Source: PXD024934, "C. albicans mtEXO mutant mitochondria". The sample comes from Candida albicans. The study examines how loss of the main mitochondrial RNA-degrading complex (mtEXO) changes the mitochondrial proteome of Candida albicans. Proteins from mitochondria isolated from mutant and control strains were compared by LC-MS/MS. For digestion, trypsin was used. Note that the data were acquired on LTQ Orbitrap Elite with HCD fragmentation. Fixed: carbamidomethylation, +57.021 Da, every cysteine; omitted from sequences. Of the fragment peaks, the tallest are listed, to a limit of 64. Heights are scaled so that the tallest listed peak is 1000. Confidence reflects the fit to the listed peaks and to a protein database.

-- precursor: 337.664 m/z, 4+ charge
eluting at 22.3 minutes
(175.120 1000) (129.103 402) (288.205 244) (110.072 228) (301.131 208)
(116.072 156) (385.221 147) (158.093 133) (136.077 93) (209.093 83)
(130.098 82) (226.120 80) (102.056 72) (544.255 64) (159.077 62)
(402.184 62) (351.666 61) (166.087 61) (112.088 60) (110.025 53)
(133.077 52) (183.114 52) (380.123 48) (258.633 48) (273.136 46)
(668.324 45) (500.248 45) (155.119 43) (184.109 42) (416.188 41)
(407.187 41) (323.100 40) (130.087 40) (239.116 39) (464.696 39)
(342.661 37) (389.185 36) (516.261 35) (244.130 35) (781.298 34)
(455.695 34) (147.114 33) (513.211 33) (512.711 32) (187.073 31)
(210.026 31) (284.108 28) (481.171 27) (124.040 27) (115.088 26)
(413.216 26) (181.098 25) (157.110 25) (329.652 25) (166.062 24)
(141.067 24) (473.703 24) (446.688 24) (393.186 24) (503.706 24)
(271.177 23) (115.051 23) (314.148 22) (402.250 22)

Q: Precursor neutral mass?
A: 1346.627 Da [(m/z − 1.00728) × 4].

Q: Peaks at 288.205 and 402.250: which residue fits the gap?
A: A residue mass of 114.043, that of asparagine (N), matches the observed gap of 114.045.

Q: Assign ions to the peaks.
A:
m/z 175.12: y1 +R
m/z 288.21: y2 +I
m/z 402.25: y3 +N
m/z 244.13: b2 +DK
m/z 544.26: b4 +YH
m/z 351.67: b6²⁺ +TG
m/z 416.19: b7²⁺ +E
m/z 473.70: b8²⁺ +D
m/z 157.11: y1-H2O
m/z 158.09: y1-NH3
m/z 271.18: y2-NH3
m/z 385.22: y3-NH3
m/z 500.25: y4-NH3
m/z 226.12: b2-H2O
m/z 389.19: b3-H2O
m/z 314.15: b5-H2O²⁺
m/z 342.66: b6-H2O²⁺
m/z 464.70: b8-H2O²⁺
m/z 516.26: a4
m/z 141.07: int TG-H2O
m/z 159.08: int TG
m/z 187.07: int GE
m/z 239.12: int HT
m/z 273.14: int YH-CO
m/z 301.13: int YH
m/z 102.06: imm E
m/z 110.07: imm H
m/z 112.09: imm R-NH3
m/z 136.08: imm Y

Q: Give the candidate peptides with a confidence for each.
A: DKYHTGEDNIR (confidence 0.98)